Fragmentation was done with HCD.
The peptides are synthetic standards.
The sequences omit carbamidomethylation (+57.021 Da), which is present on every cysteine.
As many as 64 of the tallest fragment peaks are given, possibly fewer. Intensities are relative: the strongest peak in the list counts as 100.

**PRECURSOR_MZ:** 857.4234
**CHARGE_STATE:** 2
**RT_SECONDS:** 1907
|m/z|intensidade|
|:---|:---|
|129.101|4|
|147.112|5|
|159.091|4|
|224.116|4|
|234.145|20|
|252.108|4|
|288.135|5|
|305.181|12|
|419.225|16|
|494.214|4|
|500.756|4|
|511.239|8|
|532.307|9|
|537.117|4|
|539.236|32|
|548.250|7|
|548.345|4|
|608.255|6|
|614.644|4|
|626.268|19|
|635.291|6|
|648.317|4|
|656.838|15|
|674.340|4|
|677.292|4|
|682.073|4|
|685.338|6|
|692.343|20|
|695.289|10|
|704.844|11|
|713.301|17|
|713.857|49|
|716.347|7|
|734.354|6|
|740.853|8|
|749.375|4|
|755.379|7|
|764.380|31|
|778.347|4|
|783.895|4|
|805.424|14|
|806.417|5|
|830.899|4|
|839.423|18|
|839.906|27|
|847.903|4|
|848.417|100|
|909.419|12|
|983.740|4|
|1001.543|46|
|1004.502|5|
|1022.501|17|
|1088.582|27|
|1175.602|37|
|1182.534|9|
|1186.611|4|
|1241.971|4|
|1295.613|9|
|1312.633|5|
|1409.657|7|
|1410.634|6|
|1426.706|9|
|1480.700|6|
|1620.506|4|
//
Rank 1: WTGGHSSPVLCLNASK
Estimated confidence: 0.99
Theoretical neutral mass: 1712.8304 Da; Precursor error: +1.1 ppm; Share of listed intensity explained: 79%; Cleavages seen: 14 of 15; Observed mass: 1712.832 Da; Order not fixed by the main ion series: P8-V9
Peak identities: 147.112: y1+ | 234.145: y2+ | 305.181: y3+ | 419.225: y4+ | 532.307: y5+ | 692.343: y6+ | 805.424: y7+ | 1001.543: y9+ | 1088.582: y10+ | 1175.602: y11+ | 656.838: y12++ | 685.338: y13++ | 1426.706: y14+ | 713.857: y14++ | 764.380: y15++ | 288.135: b2+ | 539.236: b5+ | 626.268: b6+ | 713.301: b7+ | 909.419: b9+ | 1022.501: b10+ | 1182.534: b11+ | 1295.613: b12+ | 648.317: b12++ | 1409.657: b13+ | 1480.700: b14+ | 740.853: b14++ | 129.101: y1-H2O+ | 704.844: y14-H2O++ | 755.379: y15-H2O++ | 608.255: b6-H2O+ | 695.289: b7-H2O+ | 1004.502: b10-H2O+ | 511.239: a5+ | 848.417: prec-H2O++ | 252.108: internal GGH | 159.091: W immonium